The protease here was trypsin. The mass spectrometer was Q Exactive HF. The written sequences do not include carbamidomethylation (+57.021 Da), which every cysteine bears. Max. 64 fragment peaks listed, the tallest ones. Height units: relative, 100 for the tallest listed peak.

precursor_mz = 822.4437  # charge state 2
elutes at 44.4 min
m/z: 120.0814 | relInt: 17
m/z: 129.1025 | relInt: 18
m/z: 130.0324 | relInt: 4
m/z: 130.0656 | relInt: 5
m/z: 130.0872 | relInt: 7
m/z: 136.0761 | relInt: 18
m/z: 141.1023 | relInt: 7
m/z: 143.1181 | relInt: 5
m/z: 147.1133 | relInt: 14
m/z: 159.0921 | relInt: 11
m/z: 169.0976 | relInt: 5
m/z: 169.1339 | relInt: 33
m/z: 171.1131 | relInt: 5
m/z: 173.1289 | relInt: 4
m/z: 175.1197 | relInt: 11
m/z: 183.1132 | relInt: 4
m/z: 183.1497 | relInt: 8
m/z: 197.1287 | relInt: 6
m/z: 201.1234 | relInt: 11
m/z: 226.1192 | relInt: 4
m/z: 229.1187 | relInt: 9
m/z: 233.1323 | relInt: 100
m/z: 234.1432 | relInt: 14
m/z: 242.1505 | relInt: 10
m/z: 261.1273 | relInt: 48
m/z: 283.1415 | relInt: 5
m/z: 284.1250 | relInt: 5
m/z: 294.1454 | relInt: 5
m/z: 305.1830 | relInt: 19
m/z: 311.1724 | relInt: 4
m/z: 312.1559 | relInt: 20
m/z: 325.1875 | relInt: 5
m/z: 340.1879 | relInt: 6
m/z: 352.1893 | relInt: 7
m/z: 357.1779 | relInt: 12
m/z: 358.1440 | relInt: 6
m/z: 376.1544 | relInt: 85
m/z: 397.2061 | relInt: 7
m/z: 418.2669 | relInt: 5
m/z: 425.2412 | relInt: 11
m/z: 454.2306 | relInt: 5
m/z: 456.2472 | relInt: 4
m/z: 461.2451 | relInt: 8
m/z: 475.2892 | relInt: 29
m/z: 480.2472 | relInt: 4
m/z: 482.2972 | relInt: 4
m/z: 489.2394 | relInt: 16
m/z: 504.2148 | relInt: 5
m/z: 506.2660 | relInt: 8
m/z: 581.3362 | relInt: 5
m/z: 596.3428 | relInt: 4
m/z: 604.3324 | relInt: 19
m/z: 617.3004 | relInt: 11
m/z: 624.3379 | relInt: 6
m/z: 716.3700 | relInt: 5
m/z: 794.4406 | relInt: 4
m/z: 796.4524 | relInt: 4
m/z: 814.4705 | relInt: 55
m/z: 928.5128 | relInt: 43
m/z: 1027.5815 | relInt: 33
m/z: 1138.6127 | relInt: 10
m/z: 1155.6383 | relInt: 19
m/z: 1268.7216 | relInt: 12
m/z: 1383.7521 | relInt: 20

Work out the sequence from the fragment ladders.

A neutral mass of 1642.873 Da follows from the precursor at m/z 822.4437 with charge 2+.

The y ions, taken from the C-terminus, build up from water plus a proton (19.018):
y1 147.1133: +128.0955 = K
y2 234.1432: +87.0299 = S
y3 305.1830: +71.0398 = A
y4 418.2669: +113.0839 = L/I
y5 475.2892: +57.0223 = G
y6 604.3324: +129.0432 = E
y8 814.4705: +210.1381 = a gap that fits L/I + P (order open)
y9 928.5128: +114.0423 = N
y10 1027.5815: +99.0687 = V
y11 1155.6383: +128.0568 = Q
y12 1268.7216: +113.0833 = L/I
y13 1383.7521: +115.0305 = D
End of the y ladder to MH+: 260.13 = a gap that fits L/I + M(+15.99), or P + Y (order open)

Stepping through the b ions from the N-terminus, beginning from a proton (1.007):
b2 261.1273: +260.1200 = a gap that fits L/I + M(+15.99), or P + Y (order open)
b3 376.1544: +115.0271 = D
b4 489.2394: +113.0850 = L/I
b5 617.3004: +128.0610 = Q
b6 716.3700: +99.0696 = V

Result: <260.1200>DLQVN<210.1381>EGLASK, incomplete where a mass is shown. I and L are not distinguished.

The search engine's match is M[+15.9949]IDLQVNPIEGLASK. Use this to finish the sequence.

260.1200 = M[+15.9949]I (calculated 260.119)
210.1381 = PI (calculated 210.137)
The peptide's calculated mass is 1642.860 Da.

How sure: 99%
What each peak is: 147.1133 (y1 +K) | 234.1432 (y2 +S) | 305.1830 (y3 +A) | 418.2669 (y4 +L) | 475.2892 (y5 +G) | 604.3324 (y6 +E) | 814.4705 (y8 +PI) | 928.5128 (y9 +N) | 1027.5815 (y10 +V) | 1155.6383 (y11 +Q) | 1268.7216 (y12 +L) | 1383.7521 (y13 +D) | 261.1273 (b2 +M[+15.9949]I) | 376.1544 (b3 +D) | 489.2394 (b4 +L) | 617.3004 (b5 +Q) | 716.3700 (b6 +V) | 129.1025 (y1-H2O) | 130.0872 (y1-NH3) | 796.4524 (y8-H2O) | 456.2472 (y9-NH3^2) | 1138.6127 (y11-NH3) | 197.1287 (b2-CH4SO) | 312.1559 (b3-CH4SO) | 358.1440 (b3-H2O) | 425.2412 (b4-CH4SO) | 233.1323 (a2) | 461.2451 (a4) | 143.1181 (int(GL-CO)) | 171.1131 (int(GL)) | 201.1234 (int(ID-CO)) | 229.1187 (int(ID)) | 242.1505 (int(LQ)) | 311.1724 (int(VNP)) | 325.1875 (int(NPI)) | 340.1879 (int(PIE)) | 357.1779 (int(DLQ)) | 454.2306 (int(NPIE))